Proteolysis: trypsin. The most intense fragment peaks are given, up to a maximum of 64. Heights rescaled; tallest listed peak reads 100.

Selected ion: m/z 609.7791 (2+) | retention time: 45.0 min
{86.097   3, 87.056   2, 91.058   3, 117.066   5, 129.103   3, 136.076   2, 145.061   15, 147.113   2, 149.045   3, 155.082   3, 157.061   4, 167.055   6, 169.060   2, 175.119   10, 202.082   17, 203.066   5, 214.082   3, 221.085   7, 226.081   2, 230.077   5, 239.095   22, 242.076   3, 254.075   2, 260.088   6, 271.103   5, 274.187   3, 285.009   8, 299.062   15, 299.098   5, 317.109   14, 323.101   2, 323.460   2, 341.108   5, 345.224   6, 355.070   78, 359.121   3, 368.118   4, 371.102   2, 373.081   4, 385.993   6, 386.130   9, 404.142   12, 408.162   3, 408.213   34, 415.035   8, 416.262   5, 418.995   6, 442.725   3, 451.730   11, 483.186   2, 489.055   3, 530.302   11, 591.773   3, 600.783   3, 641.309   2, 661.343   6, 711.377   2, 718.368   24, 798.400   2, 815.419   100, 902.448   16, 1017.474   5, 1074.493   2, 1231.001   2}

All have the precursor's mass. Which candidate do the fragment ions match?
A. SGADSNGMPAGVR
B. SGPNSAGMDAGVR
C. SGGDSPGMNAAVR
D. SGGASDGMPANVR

Answer: C
Ion matches (b and y): 4 for A, 4 for B, 17 for C and 6 for D.

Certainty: confident
Peak annotations:
175.119 → y1
274.187 → y2
345.224 → y3
416.262 → y4
530.302 → y5
661.343 → y6
718.368 → y7
815.419 → y8
408.213 → y8^2
902.448 → y9
451.730 → y9^2
1017.474 → y10
1074.493 → y11
145.061 → b2
202.082 → b3
317.109 → b4
404.142 → b5
798.400 → y8-17
442.725 → y9-18^2
299.098 → b4-18
386.130 → b5-18
483.186 → b6-18
117.066 → a2
155.082 → internal PG
203.066 → internal DS
230.077 → internal GGD
242.076 → internal GDS-18
260.088 → internal GDS
87.056 → imm N